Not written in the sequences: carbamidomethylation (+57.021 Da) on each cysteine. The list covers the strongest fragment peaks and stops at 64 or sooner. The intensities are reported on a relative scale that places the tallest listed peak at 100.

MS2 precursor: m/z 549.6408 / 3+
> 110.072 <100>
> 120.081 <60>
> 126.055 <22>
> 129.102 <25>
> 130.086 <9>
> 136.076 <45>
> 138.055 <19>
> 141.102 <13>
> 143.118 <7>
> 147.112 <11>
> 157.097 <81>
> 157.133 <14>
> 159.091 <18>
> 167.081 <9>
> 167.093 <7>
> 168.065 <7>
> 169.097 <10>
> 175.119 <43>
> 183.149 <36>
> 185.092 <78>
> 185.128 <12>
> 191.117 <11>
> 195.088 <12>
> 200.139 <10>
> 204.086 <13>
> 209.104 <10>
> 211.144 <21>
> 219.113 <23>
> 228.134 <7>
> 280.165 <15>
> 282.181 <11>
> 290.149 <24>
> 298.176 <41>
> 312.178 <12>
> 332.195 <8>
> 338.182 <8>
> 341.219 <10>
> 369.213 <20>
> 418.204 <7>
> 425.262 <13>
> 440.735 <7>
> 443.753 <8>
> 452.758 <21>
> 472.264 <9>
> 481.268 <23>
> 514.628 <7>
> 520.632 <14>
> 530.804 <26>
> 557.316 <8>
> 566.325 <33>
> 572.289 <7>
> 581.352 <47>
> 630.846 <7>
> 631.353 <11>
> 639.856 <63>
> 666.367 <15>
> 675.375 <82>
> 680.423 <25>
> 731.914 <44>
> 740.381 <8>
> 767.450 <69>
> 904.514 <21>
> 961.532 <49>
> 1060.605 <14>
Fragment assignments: 175.119 = y1+ +R; 312.178 = y2+ +H; 425.262 = y3+ +L; 581.352 = y5+ +GV; 680.423 = y6+ +V; 767.450 = y7+ +S; 904.514 = y8+ +H; 452.758 = y8++; 961.532 = y9+ +G; 481.268 = y9++; 1060.605 = y10+ +V; 530.804 = y10++; 566.325 = y11++ +A; 639.856 = y12++ +F; 675.375 = y13++ +A; 731.914 = y14++ +L; 520.632 = y15+++ +P; 185.092 = b2+ +SP; 298.176 = b3+ +L; 369.213 = b4+ +A; 440.735 = b9++; 443.753 = y8-H2O++; 472.264 = y9-H2O++; 557.316 = y11-H2O++; 630.846 = y12-H2O++; 666.367 = y13-H2O++; 167.081 = b2-H2O+; 280.165 = b3-H2O+; 157.097 = a2+; 341.219 = a4+; 157.133 = internal-LA-CO; 167.093 = internal-GH-CO; 183.149 = internal-PL-CO; 185.128 = internal-LA; 191.117 = internal-AF-CO; 195.088 = internal-GH; 211.144 = internal-PL; 219.113 = internal-AF; 228.134 = internal-AVG; 282.181 = internal-PLA; 290.149 = internal-AFA; 332.195 = internal-LAF; 110.072 = immonium H; 120.081 = immonium F
Call: SPLAFAVGHSVGVLHR
How sure: 0.99
Formula: C75H119N23O19 | Monoisotopic mass: 1645.9053 Da | Precursor error: -2.8 ppm | Intensity explained: 83% | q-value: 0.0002 | Precursor neutral mass: 1645.901 Da

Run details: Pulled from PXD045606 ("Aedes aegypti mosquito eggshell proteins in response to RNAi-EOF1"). Sample origin: Aedes aegypti aegypti. Experimental condition: material: eggshell from mature ovarian follicles; extract: 6 M guanidine hydrochloride extraction, gel band; time: 4 days after blood meal. Digestion protease: trypsin. The spectra were recorded on Q Exactive Plus.